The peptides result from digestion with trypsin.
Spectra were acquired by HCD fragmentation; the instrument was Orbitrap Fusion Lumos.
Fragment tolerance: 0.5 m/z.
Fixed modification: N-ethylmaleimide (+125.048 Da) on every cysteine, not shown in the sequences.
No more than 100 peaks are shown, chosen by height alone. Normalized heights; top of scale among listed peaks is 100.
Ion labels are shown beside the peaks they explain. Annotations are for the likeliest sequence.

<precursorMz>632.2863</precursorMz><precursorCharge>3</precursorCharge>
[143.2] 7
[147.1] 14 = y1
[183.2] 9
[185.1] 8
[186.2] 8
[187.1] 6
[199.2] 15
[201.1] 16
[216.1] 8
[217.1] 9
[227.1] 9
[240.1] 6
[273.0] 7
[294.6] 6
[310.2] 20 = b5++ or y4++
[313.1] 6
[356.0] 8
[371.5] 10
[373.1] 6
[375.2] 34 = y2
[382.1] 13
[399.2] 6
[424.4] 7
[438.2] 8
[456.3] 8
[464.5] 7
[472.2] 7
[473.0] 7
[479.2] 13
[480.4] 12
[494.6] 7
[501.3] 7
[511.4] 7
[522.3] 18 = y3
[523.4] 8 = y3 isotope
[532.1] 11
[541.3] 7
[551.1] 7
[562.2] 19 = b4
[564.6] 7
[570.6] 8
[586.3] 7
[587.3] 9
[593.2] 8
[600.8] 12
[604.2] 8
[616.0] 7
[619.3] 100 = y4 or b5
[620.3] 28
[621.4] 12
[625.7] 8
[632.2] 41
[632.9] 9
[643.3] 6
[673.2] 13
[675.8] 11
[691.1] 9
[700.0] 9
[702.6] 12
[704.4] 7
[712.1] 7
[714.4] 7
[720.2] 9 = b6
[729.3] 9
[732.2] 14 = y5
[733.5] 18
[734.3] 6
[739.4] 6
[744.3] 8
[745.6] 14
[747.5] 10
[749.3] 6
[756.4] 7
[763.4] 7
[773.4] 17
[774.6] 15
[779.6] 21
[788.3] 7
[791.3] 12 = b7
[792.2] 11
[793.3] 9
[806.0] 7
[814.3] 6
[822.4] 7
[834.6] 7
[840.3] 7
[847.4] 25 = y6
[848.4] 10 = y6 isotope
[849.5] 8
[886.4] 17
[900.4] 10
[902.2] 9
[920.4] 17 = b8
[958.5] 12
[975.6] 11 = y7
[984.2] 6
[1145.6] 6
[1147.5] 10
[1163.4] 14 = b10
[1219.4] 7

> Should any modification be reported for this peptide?
No reportable modification.

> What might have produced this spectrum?
1) YNFHGTAEQDLPFCK, probability 99%

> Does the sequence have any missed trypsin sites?
There are none.